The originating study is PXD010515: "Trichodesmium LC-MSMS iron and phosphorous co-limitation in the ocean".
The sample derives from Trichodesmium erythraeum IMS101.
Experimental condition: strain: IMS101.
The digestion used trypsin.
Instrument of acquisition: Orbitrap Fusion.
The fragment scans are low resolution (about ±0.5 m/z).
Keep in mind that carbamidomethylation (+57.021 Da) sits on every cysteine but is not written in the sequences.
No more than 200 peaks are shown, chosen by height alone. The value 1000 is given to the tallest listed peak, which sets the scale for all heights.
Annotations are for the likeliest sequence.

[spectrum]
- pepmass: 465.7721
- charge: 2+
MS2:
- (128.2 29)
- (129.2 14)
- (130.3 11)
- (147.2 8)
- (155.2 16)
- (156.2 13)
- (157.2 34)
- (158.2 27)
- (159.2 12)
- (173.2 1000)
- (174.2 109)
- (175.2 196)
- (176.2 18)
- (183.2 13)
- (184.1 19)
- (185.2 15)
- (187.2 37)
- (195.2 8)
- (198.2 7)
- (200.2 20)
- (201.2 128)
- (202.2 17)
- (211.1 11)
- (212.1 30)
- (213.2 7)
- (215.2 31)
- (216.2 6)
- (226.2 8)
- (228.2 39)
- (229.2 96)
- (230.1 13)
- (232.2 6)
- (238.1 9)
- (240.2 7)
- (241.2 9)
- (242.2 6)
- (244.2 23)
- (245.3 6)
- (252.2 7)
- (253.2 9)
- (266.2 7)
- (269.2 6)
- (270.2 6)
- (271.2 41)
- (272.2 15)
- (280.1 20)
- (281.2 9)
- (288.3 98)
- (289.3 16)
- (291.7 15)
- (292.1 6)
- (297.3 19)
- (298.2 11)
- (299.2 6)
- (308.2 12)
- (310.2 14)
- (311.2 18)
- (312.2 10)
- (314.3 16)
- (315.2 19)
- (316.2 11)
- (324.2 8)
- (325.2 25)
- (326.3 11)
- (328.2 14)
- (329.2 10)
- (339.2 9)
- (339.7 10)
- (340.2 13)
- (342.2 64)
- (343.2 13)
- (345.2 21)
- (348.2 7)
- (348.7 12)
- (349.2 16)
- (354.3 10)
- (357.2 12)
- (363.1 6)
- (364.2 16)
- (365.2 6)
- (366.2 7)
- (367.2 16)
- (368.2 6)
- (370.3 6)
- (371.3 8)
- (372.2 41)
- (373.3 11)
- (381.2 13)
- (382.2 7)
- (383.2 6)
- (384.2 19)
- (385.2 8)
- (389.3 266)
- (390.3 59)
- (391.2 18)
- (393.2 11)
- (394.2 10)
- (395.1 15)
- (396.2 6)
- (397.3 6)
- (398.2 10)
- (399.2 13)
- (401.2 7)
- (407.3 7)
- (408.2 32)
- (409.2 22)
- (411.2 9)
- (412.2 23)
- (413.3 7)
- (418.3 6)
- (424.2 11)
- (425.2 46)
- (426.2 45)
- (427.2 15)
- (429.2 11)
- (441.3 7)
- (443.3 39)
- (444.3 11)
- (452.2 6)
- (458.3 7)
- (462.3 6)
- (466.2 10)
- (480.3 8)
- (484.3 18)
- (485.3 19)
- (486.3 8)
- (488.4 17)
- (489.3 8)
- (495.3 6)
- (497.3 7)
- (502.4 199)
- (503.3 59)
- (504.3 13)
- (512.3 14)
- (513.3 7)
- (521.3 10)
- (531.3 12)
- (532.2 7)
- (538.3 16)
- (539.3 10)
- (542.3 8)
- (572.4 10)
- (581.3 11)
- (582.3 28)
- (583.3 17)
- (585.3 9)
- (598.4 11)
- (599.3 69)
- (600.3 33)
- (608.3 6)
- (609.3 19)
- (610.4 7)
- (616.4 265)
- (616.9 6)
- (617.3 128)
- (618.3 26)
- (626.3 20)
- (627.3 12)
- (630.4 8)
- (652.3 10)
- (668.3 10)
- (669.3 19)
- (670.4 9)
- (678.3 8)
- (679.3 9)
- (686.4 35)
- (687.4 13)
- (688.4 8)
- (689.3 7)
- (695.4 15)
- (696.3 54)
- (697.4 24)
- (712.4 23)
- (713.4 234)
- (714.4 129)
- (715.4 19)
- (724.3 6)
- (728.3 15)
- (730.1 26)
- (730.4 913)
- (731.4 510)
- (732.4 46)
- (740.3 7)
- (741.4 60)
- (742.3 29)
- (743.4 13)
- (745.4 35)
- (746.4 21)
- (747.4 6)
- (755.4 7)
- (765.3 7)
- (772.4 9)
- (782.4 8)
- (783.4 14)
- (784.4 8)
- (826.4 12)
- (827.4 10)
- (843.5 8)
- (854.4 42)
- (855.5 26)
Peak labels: 175.2: y1, 288.3: y2, 389.3: y3, 502.4: y4, 616.4: y5, 730.4: y6, 201.2: b2, 157.2: y1-H2O, 271.2: y2-NH3, 712.4: y6-H2O, 713.4: y6-NH3, 412.2: b4-NH3, 626.3: b6-NH3, 173.2: a2, 390.3: y3 isotope, 413.3: b4-NH3 isotope, 503.3: y4 isotope, 714.4: y6-NH3 isotope, 731.4: y6 isotope
Peptide matches:
1. SLNNLTIR (0.99)
Modified residues: none | Elemental formula: C39H71N13O13 | Precursor error: +0.2 ppm | Bonds covered: 6 of 7 | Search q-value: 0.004 | Species: Trichodesmium erythraeum | Measured neutral mass: 929.530 Da